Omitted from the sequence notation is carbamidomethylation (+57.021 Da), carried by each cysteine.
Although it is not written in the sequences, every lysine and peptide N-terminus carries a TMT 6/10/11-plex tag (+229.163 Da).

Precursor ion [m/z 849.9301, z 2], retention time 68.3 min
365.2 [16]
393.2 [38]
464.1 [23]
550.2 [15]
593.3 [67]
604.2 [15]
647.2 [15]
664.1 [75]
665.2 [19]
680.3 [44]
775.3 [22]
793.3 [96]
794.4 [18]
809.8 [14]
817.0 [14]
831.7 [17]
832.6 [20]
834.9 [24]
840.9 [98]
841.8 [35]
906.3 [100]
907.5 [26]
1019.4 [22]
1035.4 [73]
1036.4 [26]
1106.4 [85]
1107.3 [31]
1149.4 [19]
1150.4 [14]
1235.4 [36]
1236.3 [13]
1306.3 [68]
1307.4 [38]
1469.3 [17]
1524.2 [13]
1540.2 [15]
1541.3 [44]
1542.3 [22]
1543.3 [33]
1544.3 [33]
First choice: YAESILENGSSSGR, 99%
Chemical formula: C68[13C]4H116N19[15N]O27; Error: +1.9 ppm; Explained intensity: 68%; Bond coverage: 7 of 13; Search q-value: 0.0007; Measured neutral mass: 1697.846 Da; Residues the ladder does not order: L6-E7, G9-R14
Peak annotations: 365.2 (a_1), 393.2 (b_1), 464.1 (b_2), 550.2 (y_6), 593.3 (b_3), 647.2 (y_7-NH3), 664.1 (y_7), 665.2 (y_7 isotope), 680.3 (b_4), 775.3 (b_5-H2O), 793.3 (b_5), 794.4 (b_5 isotope), 840.9 (precursor-H2O++), 906.3 (y_9 or b_6), 1019.4 (y_10), 1035.4 (b_7), 1036.4 (b_7 isotope), 1106.4 (y_11), 1107.3 (y_11 isotope), 1149.4 (b_8), 1150.4 (b_8 isotope), 1235.4 (y_12), 1236.3 (y_12 isotope)

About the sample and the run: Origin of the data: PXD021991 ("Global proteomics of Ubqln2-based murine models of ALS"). The study covers Homo sapiens and Mus musculus. Recorded for this sample: material: hippocampus; tmt channels: Ubqln2 knockout and wild type littermates mixed; method: TMT10-plex SPS-MS3, Orbitrap Fusion; fraction: 12. The digest was prepared with trypsin. Fragmented using CID. Fragment m/z values are accurate only to about 0.5.